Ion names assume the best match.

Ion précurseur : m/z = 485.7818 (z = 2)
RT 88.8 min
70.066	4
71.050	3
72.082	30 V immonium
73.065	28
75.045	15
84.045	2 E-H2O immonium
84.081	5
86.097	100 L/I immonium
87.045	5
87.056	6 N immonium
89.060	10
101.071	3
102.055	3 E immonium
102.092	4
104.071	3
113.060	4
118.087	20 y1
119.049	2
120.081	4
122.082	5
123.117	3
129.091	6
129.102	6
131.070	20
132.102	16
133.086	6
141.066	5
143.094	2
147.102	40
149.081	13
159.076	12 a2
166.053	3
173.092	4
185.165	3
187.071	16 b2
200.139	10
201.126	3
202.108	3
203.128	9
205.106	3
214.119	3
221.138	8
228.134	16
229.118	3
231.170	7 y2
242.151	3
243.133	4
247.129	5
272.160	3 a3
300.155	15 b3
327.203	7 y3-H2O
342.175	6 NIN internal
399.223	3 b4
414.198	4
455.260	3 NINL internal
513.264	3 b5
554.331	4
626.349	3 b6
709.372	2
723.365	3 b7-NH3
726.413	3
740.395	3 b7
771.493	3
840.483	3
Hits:
1. GEIVNINLV, probability 99%
Modified residues: none; Molecular formula: C43H75N11O14; Theoretical neutral mass: 969.5495 Da; Precursor error: -0.5 ppm; Intensity explained: 44%; Cleavages seen: 7 of 8; Protein: RNA-binding motif protein, X-linked 2 (RBMX2, Q9Y388); Protein's organism: Homo sapiens; Residues the ladder does not order: G1-E2

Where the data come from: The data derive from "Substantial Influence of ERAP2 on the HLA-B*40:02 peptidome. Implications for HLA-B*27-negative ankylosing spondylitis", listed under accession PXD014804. The sample was taken from Homo sapiens. Sample details: strain: HMy2.C1R transfected with HLA-B*40:02; material: B lymphoblastoid cells; extract: HLA class I-bound peptides (W6/32 immunoaffinity, acid elution). No digest: the peptides were measured without adding a protease. Fragmentation was carried out by HCD, with Q Exactive as the instrument.